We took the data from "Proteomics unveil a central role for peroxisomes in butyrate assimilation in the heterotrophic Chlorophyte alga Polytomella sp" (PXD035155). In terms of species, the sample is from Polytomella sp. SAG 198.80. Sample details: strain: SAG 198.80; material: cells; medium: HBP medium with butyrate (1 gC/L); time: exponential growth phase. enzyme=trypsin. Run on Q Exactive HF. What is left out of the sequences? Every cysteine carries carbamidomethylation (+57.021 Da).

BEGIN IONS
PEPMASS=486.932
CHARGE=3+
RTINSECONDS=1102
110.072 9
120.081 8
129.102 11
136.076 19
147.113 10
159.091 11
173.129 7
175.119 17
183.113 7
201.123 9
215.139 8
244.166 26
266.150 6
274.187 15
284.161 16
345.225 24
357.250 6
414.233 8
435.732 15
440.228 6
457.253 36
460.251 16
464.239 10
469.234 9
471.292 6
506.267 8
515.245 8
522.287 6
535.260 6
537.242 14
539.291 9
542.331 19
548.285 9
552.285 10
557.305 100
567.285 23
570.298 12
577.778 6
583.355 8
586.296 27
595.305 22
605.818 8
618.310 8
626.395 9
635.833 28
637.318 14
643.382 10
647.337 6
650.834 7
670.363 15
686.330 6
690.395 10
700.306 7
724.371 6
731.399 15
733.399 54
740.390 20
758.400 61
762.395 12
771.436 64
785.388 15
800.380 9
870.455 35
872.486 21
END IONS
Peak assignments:
129.102: y1-H2O
147.113: y1
215.139: b2
244.166: y2
357.250: y3
414.233: b4
471.292: y4
542.331: y5
643.382: y6
740.390: y7-H2O
758.400: y7
Plausible peptides:
1) LTQASSIDTANLPK	almost certain, 99%
Mods: none; Elemental formula: C62H107N17O23; Calculated mass: 1457.7726 Da; Matched intensity: 18%; Bond coverage: 9 of 13; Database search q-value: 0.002; From protein: Alpha-glucan water dikinase-like N-terminal Ig-like domain-containing protein (PPAR00522_LOCUS14156, A0A7S0V7M8)